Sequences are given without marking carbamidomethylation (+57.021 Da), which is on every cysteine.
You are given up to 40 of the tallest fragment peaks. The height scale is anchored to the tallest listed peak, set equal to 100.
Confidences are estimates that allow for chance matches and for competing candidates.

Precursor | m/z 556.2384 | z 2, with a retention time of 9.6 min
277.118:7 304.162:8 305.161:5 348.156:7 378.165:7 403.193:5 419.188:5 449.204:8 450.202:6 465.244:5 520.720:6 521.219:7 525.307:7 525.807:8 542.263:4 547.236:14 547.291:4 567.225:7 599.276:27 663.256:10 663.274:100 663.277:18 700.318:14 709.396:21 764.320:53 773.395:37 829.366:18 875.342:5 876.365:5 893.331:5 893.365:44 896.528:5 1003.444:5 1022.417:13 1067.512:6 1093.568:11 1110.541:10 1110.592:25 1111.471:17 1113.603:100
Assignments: y2 at 304.162; b3 at 348.156; int. FET at 378.165; y3 at 419.188; b4 at 449.204; y8 2+ at 520.720; y8 2+ iso1 at 521.219; precursor-H2O 2+ at 547.236; y5-CH4SO at 599.276; y5 at 663.277; y6 at 764.320; y7-CH4SO at 829.366; y7 at 893.365; y8-H2O at 1022.417; precursor at 1111.471
Best hit: AFETPM(+15.99)DER
Certainty: 0.99
Mods: oxidation on M6 | Molecular formula: C46H70N12O18S | Calculated monoisotopic mass: 1110.4652 Da | Error: -2.6 ppm | Matched intensity: 38% | Protein's organism: Akkermansia muciniphila | Neutral mass: 1110.462 Da

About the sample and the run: The specimen is from Akkermansia muciniphila ATCC BAA-835. Conditions of this sample: strain: ATCC BAA-835; treatment: monoculture; medium: BHI base medium; material: cell pellet; time: 24 h. enzyme=trypsin. Acquisition was done on timsTOF Pro.